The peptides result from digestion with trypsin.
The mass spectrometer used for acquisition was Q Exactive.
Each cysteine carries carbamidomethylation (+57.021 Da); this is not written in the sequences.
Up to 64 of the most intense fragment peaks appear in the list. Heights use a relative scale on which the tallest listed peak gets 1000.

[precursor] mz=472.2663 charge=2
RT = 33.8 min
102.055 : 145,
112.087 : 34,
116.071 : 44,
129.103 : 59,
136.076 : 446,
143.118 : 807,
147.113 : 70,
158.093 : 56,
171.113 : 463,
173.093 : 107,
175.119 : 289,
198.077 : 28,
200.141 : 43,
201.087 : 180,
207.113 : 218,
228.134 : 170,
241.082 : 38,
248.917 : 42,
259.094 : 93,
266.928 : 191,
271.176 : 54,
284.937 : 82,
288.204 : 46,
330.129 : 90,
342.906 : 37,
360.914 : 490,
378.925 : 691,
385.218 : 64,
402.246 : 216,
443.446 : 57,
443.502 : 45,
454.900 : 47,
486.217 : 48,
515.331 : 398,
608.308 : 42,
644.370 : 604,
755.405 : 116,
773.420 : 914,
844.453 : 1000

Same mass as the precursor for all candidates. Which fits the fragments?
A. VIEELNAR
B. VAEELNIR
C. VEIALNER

B, sequence VAEELNIR. Matching b and y ions: 2 for A, 8 for B and 2 for C.

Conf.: confident
Assigned peaks:
imm E: 102.055
imm R-NH3: 112.087
a2: 143.118
y1-NH3: 158.093
b2: 171.113
internal AE-CO: 173.093
y1: 175.119
internal LN-CO: 200.141
internal AE: 201.087
internal LN: 228.134
internal EE-H2O: 241.082
internal EE: 259.094
y2-NH3: 271.176
y2: 288.204
internal AEE: 330.129
y3-NH3: 385.218
y3: 402.246
internal EELN: 486.217
y4: 515.331
y5: 644.370
y6-H2O: 755.405
y6: 773.420
y7: 844.453